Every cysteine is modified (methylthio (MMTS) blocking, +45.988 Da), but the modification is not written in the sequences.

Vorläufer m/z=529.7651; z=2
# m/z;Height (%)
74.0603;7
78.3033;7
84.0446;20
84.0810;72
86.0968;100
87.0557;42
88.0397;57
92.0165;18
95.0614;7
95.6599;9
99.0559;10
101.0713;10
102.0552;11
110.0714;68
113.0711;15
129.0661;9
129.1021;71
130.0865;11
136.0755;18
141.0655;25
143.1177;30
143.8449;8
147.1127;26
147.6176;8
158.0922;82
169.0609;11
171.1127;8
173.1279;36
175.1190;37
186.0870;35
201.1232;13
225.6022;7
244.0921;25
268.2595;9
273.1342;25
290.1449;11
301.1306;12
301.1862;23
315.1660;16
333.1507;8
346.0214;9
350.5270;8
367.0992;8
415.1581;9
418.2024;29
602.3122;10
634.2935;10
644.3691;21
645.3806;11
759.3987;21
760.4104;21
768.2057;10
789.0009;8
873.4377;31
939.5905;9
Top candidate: NANDLIQDR (confident)
Molecular formula: C42H71N15O17
Precursor mass error: +0.4 ppm
Cleavages seen: 6 of 8
Protein match: Catalase-like (LOC103523599, A0A1S3DSG7)
Neutral mass: 1057.516 Da
Order taken from the database: N1-A2
Peaks accounted for: 84.0446 (immonium Q-NH3), 86.0968 (immonium L/I), 87.0557 (a1), 88.0397 (immonium D), 101.0713 (immonium Q), 158.0922 (a2), 169.0609 (b2-NH3), 175.1190 (y1), 186.0870 (b2), 290.1449 (y2), 415.1581 (b4), 418.2024 (y3), 644.3691 (y5), 759.3987 (y6), 873.4377 (y7)

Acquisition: The specimen is from Diaphorina citri. The digest was prepared with trypsin. The peptides were measured on Q Exactive.